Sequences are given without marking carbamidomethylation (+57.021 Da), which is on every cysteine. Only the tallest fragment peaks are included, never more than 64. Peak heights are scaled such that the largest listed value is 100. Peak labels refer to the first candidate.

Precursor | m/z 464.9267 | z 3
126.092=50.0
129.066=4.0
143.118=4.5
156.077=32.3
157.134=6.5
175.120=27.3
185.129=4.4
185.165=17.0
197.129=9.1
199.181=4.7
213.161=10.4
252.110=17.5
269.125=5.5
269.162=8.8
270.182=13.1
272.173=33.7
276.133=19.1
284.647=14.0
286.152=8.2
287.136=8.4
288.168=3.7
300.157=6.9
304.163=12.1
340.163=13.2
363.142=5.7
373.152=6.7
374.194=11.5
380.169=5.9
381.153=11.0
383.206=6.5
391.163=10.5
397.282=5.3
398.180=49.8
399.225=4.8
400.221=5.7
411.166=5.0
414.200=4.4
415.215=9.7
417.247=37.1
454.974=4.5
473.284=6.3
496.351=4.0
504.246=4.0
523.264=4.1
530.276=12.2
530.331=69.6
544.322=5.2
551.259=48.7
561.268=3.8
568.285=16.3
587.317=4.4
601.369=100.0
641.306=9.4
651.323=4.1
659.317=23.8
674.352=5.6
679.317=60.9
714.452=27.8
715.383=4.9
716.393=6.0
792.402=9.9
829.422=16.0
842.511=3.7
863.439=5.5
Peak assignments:
| m/z | ion |
|---|---|
| 175.120 | y1 +R |
| 304.163 | y2 +E |
| 417.247 | y3 +I |
| 530.331 | y4 +L |
| 601.369 | y5 +A |
| 714.452 | y6 +I |
| 842.511 | y7 +Q |
| 252.110 | b2 +HN |
| 381.153 | b3 +E |
| 551.259 | b4 +K[+42.0106] |
| 276.133 | b4 2+ |
| 679.317 | b5 +Q |
| 340.163 | b5 2+ |
| 792.402 | b6 +I |
| 863.439 | b7 +A |
| 286.152 | y2-H2O |
| 287.136 | y2-NH3 |
| 400.221 | y3-NH3 |
| 363.142 | b3-H2O |
| 523.264 | a4 |
| 651.323 | a5 |
| 157.134 | internal IA-CO |
| 185.129 | internal IA |
| 300.157 | internal EK[+42.0106] |
| 414.200 | internal NEK[+42.0106] |
| 126.092 | K(ac)-NH3 immonium |
| 143.118 | K(ac) immonium |
Matches:
1. HNEK[+42.0106]QIALIER [firm]
PTMs: acetylation on K4 | Precursor mass error: +4.4 ppm | Explained intensity: 59% | Cleavages seen: 9 of 10 | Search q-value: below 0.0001 | Protein's organism: Saccharomyces cerevisiae

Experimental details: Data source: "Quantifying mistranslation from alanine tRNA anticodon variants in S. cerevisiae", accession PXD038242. Species: Saccharomyces cerevisiae. Sample details: material: cells; medium: medium lacking leucine and uracil. Protein digestion was performed with trypsin. The spectra come from Orbitrap Eclipse, and fragmentation was by HCD.